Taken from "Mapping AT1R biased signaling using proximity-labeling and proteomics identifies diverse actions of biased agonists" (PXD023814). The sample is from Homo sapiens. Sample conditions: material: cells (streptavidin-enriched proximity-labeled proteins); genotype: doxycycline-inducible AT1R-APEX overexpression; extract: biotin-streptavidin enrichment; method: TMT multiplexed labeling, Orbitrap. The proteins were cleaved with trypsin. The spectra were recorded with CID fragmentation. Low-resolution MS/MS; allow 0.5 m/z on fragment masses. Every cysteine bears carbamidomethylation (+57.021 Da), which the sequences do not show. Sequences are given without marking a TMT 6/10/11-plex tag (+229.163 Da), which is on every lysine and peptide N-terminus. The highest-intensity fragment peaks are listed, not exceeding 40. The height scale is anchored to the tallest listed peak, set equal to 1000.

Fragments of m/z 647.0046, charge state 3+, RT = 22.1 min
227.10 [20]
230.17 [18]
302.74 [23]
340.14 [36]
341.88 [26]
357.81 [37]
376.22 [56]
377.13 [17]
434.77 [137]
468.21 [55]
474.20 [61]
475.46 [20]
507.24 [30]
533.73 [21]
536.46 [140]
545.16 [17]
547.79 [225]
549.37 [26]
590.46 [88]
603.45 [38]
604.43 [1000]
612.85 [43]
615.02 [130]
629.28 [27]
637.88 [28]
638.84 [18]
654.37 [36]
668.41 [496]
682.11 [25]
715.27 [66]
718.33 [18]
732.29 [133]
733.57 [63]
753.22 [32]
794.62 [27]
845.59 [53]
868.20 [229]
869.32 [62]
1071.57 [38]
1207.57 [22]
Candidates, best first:
#1 EDAHADPEIQPMK (99%)
Explained intensity: 83% | Backbone bonds with an ion: 10 of 12 | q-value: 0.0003 | From protein: Neuronal cell adhesion molecule (NRCAM, Q92823) | Position in protein: 1204-1216
Fragment assignments: y1 376.22, y2 507.24, y3++ 302.74, y4 732.29, y5 845.59, y7 1071.57, y7++ 536.46, y9++ 629.28, y11++ 733.57, b2 474.20, b3 545.16, b4 682.11, b4++ 341.88, b5 753.22, b6 868.20, b6++ 434.77, b8++ 547.79, b9 1207.57, b10++ 668.41, y4-NH3 715.27, a4 654.37, y3 or b9++ 604.43, y1 13C 377.13, b6 13C 869.32